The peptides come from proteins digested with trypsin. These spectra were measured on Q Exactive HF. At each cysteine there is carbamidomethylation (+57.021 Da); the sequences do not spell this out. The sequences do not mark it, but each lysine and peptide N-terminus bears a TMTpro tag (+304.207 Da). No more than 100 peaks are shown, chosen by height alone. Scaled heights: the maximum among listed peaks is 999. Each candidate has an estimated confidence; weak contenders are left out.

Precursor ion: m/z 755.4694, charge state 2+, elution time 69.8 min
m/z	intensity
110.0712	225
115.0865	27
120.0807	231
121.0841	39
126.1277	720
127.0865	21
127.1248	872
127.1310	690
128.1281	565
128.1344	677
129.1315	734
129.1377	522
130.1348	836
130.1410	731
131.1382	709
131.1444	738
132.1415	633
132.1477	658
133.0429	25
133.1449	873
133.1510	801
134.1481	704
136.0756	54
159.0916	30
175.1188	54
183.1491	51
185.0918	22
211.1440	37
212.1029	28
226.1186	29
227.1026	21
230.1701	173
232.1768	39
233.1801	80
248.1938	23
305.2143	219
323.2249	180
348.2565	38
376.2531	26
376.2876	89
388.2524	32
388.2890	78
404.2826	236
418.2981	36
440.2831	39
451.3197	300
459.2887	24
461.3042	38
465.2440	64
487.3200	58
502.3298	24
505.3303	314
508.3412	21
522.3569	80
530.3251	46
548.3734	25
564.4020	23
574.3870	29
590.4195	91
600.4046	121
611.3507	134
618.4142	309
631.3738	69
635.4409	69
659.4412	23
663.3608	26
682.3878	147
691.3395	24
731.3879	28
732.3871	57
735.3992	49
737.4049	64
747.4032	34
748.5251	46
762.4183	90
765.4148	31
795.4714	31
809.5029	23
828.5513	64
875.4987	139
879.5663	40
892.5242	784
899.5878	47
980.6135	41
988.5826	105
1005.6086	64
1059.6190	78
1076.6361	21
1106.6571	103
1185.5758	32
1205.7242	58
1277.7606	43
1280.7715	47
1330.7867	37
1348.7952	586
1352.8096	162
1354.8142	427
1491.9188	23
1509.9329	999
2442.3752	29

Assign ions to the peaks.
451.3197 y1 +K; 611.3507 y2 +C; 682.3878 y3 +A; 795.4714 y4 +L; 892.5242 y5 +P; 1005.6086 y6 +I; 1106.6571 y7 +T; 404.2826 b1 +V; 505.3303 b2 +T; 618.4142 b3 +I; 828.5513 b5 +PL; 899.5878 b6 +A; 1059.6190 b7 +C; 875.4987 y5-NH3; 988.5826 y6-NH3; 487.3200 b2-H2O; 600.4046 b3-H2O; 376.2876 a1; 590.4195 a3; 1509.9329 prec; 133.0429 imm(C(cam)); 305.2143 intact tag; 126.1277 reporter ion; 127.1248 reporter ion; 127.1310 reporter ion; 128.1281 reporter ion; 128.1344 reporter ion; 129.1315 reporter ion; 129.1377 reporter ion; 130.1348 reporter ion; 130.1410 reporter ion; 131.1382 reporter ion; 131.1444 reporter ion; 132.1415 reporter ion; 132.1477 reporter ion; 133.1449 reporter ion; 133.1510 reporter ion; 134.1481 reporter ion

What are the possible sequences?
VTIPLACK, 0.99

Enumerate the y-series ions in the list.
y1, y2, y3, y4, y5, y6 and y7.

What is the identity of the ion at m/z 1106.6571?
m/z: 1106.6571 | Ion: y7 | Description: the last 7 residues (TIPLACK), charge 1+

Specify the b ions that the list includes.
b1, b2, b3, b5, b6 and b7.